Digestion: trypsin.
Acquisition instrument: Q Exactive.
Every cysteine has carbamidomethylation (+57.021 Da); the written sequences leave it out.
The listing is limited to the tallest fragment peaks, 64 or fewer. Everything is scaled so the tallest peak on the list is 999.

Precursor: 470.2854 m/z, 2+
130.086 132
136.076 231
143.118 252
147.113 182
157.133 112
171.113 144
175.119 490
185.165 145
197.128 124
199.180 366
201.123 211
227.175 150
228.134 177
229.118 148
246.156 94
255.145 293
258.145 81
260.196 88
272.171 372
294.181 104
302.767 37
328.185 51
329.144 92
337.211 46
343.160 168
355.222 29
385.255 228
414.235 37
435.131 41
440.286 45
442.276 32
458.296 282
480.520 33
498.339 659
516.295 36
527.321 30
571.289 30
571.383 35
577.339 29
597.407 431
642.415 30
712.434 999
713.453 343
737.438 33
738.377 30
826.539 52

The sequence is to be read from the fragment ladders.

Precursor (2+) at m/z 470.2854: neutral mass 938.556 Da.

y ladder as read from the C-terminus, with water plus a proton (19.018) as the base:
y1 175.119: +156.101 = R
y2 272.171: +97.052 = P
y3 385.255: +113.084 = L/I
y4 498.339: +113.084 = L/I
y5 597.407: +99.068 = V
y6 712.434: +115.027 = D
Interval from the last y ion to the full peptide (MH+): 227.13 = a gap that may be A + R, or L/I + N, or Q + V (this step gives no order)

From the N-terminus, the b series, with one proton (1.007) as its origin:
b? 228.134: +227.127 = a gap that may be A + R, or L/I + N, or Q + V (this step gives no order)
b? 343.160: +115.026 = D

Reading, N- to C-terminus: [gap 227.127]DVLLPR (unresolved stretches are given as masses). L = Leu or Ile.

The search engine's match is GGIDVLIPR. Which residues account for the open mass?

- GGI: calculated 227.127, observed 227.127
The whole peptide comes to 938.555 Da, against 938.556 measured.

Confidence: 99%
Fragment ions: 175.119 [y_1+], 272.171 [y_2+], 385.255 [y_3+], 498.339 [y_4+], 597.407 [y_5+], 712.434 [y_6+], 228.134 [b_3+], 343.160 [b_4+], 255.145 [y_2-NH3+], 143.118 [int(GI-CO)], 171.113 [int(GI)], 199.180 [int(LI-CO)], 201.123 [int(ID-CO)], 227.175 [int(LI)], 229.118 [int(ID)], 328.185 [int(IDV)]